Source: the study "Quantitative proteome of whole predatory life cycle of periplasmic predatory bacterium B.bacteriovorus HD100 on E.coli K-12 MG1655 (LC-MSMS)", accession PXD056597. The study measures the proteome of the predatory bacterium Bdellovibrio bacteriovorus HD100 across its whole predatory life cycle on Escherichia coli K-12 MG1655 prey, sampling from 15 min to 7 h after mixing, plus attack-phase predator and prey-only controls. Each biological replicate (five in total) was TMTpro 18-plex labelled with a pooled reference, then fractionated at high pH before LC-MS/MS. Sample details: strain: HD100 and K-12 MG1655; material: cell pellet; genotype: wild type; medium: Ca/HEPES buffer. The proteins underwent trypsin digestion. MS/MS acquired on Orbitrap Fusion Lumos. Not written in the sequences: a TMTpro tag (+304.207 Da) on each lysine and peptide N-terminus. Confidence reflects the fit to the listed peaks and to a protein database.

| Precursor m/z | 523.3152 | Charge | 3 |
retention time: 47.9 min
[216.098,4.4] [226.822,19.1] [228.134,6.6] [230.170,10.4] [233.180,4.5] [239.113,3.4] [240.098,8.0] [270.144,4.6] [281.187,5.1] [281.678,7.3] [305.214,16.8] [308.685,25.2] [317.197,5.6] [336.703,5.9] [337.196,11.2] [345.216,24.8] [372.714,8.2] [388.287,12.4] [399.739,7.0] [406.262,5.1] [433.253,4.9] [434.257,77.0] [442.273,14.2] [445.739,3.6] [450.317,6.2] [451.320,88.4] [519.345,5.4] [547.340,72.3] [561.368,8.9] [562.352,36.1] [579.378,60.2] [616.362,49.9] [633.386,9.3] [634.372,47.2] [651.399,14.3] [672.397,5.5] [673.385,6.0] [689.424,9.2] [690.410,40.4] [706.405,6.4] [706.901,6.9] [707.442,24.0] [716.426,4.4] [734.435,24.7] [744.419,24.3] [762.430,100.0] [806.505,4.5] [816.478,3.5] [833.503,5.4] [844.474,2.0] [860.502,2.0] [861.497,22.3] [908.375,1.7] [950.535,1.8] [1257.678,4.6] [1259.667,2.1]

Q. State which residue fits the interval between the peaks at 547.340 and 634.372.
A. Observed 87.032, residue mass 87.032, matched to serine (S).

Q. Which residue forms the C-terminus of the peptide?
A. K, lysine.

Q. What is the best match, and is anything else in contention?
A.
#1 ELSQVQQK, near certain, 99%

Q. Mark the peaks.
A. y1 451.320 | y2 579.378 | y3 707.442 | y4 806.505 | b1 434.257 | b2 547.340 | b3 634.372 | b4 762.430 | b5 861.497 | y2-H2O 561.368 | y2-NH3 562.352 | y2-NH3++ 281.678 | y3-H2O 689.424 | y3-NH3 690.410 | b3-H2O 616.362 | b4-H2O 744.419 | b5-NH3 844.474 | a1 406.262 | a2 519.345 | a4 734.435 | a5 833.503 | internal SQ 216.098 | internal QV 228.134 | intact tag 305.214

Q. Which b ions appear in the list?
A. b1, b2, b3, b4 and b5.

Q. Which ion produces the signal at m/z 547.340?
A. m/z 547.340 is labelled b2, which refers to the first 2 residues (EL), charge 1+.